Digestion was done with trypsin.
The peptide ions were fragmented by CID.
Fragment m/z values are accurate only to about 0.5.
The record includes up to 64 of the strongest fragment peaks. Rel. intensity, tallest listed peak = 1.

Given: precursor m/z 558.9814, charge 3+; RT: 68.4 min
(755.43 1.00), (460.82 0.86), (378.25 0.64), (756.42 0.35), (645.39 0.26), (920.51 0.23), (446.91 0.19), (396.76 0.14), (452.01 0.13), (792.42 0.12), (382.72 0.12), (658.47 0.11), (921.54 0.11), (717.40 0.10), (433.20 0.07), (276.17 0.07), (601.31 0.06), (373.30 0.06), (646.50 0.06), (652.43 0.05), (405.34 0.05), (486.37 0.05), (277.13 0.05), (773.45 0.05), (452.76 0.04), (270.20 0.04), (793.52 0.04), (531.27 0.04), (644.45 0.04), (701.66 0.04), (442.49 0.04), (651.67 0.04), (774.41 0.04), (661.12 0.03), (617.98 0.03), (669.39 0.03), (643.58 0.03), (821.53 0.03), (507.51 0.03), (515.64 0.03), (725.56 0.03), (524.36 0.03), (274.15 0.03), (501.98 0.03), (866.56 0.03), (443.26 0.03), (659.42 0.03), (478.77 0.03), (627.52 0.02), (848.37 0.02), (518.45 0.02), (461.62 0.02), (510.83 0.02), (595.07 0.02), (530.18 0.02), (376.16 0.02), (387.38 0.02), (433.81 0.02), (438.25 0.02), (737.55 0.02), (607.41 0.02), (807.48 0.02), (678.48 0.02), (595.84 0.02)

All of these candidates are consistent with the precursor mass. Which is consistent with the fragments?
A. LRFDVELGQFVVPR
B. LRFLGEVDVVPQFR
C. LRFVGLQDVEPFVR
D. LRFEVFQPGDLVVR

Select D (LRFEVFQPGDLVVR). b and y ions matched: 4 for A, 6 for B, 6 for C and 18 for D.

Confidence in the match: high, 99%
Fragment assignments: y7 = 755.43 | b7^2+ = 460.82 | y7^2+ = 378.25 | y7 iso1 = 756.42 | b5 = 645.39 | b7 = 920.51 | b6^2+ = 396.76 | b7-H2O^2+ = 452.01 | b6 = 792.42 | y6 = 658.47 | b7 iso1 = 921.54 | y5 = 601.31 | y3 = 373.30 | b5 iso1 = 646.50 | y4 = 486.37 | b2 = 270.20 | b6 iso1 = 793.52 | y6 iso1 = 659.42